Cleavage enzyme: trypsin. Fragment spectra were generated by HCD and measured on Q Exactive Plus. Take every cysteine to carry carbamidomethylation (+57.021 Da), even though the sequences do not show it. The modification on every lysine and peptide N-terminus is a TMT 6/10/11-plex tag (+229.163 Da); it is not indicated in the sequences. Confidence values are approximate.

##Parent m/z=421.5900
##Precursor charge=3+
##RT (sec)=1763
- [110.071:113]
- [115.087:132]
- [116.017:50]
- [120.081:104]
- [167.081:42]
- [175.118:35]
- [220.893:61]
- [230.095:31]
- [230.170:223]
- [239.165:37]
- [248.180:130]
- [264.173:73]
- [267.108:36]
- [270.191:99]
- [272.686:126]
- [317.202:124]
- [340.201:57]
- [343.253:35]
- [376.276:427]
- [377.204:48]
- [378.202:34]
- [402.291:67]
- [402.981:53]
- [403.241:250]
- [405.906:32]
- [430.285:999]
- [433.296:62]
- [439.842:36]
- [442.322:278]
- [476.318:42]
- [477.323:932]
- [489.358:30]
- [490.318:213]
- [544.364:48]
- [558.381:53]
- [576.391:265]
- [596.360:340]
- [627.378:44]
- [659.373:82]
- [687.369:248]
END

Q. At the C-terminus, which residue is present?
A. Residue: lysine (K).

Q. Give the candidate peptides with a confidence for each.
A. {"SLPCVTK": "very high"}

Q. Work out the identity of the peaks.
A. 230.170 = cleaved tag, 239.165 = y2++, 317.202 = b1, 376.276 = y1, 402.291 = a2, 430.285 = b2, 477.323 = y2, 558.381 = y3-H2O, 576.391 = y3, 659.373 = a4, 687.369 = b4

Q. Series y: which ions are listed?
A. y1, y2 and y3.

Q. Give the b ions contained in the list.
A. b1, b2 and b4.